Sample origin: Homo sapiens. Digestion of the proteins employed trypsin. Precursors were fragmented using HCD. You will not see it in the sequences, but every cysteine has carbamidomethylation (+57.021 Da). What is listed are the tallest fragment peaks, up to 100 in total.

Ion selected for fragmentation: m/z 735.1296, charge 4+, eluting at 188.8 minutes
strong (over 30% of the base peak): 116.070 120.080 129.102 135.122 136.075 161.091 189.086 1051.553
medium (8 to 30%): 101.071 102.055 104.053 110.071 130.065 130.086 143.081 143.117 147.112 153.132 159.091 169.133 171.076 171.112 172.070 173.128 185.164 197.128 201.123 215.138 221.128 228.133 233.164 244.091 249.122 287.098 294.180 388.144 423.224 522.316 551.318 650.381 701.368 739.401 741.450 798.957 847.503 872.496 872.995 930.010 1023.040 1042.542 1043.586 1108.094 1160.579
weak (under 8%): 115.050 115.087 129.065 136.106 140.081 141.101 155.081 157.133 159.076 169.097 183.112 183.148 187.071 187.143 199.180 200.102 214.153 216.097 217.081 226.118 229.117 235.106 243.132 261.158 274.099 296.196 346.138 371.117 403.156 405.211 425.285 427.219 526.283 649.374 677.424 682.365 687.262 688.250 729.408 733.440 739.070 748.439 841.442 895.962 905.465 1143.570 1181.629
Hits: {"STNGDTFLGGEDFDQALLRHIVKEFK": "90%"}
Elemental formula: C131H201N35O42 | Theoretical neutral mass: 2936.4668 Da | Share of listed intensity explained: 48% | Bond coverage: 15 of 25 | Source protein: Stress-70 protein, mitochondrial (HSPA9, P38646) | Protein positions: 266-291 | Organism: Homo sapiens | Stretches of unproven order: S1-T2, N3-T6, G10-E11, A16-I21
Peaks accounted for: 147.112 [y1], 294.180 [y2], 423.224 [y3], 551.318 [y4], 650.381 [y5], 677.424 [y11++], 741.450 [y12++], 798.957 [y13++], 872.496 [y14++], 930.010 [y15++], 1023.040 [y17++], 682.365 [y17+++], 1051.553 [y18++], 701.368 [y18+++], 1108.094 [y19++], 739.070 [y19+++], 1181.629 [y20++], 189.086 [b2], 129.102 [y1-H2O], 130.086 [y1-NH3], 405.211 [y3-H2O], 1042.542 [y18-H2O++], 171.076 [b2-H2O], 161.091 [a2], 228.133 [internal-LGG], 244.091 [internal-GGE], 287.098 [internal-NGD], 388.144 [internal-TNGD], 101.071 [imm. Q], 102.055 [imm. E], 110.071 [imm. H], 120.080 [imm. F], 739.401 [y19+++ 13C], 872.995 [y14++ 13C]